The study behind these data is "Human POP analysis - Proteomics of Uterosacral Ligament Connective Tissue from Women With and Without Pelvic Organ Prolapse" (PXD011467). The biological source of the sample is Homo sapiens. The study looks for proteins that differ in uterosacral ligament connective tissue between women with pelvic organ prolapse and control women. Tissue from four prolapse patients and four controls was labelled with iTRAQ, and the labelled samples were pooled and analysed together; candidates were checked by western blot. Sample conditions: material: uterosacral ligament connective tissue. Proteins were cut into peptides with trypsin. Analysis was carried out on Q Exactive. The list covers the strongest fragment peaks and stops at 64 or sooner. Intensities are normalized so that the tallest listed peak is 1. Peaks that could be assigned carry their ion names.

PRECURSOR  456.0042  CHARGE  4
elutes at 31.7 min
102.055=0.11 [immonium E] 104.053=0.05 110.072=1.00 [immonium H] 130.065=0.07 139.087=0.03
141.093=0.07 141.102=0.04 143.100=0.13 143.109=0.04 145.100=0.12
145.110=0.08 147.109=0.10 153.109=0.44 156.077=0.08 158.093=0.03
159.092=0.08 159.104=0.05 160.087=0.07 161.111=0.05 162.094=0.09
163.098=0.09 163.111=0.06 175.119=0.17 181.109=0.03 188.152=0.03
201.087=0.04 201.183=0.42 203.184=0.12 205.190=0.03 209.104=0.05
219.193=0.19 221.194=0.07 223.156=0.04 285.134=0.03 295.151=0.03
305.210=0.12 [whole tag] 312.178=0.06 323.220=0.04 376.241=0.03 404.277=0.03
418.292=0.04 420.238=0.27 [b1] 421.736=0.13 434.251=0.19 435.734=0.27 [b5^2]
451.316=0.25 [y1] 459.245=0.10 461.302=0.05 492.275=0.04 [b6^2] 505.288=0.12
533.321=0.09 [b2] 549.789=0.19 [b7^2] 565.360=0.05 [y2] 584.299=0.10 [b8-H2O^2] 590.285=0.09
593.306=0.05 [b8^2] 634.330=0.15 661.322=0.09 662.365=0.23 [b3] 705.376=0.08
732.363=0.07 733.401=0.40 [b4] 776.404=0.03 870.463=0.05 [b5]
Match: [+304.2054]-DLEAHIDSANK[+304.2054]
P(correct): 99%
Not ruled out: none found
Mods: an iTRAQ 8-plex tag on the N-terminus and an iTRAQ 8-plex tag on K11
Monoisotopic mass: 1819.9890 Da
Backbone bonds with an ion: 10 of 10
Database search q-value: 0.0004
Protein's organism: Homo sapiens
Residues whose order the peaks leave open: none
Likely interfering peptide: [+304.2054]-EAEAAMFHR (3+, m/z 455.90): y1 175.119, y2 312.178, y3 459.245, b2 505.288, y4 590.285, b3 634.330, y5 661.322, y6 732.363, b5 776.404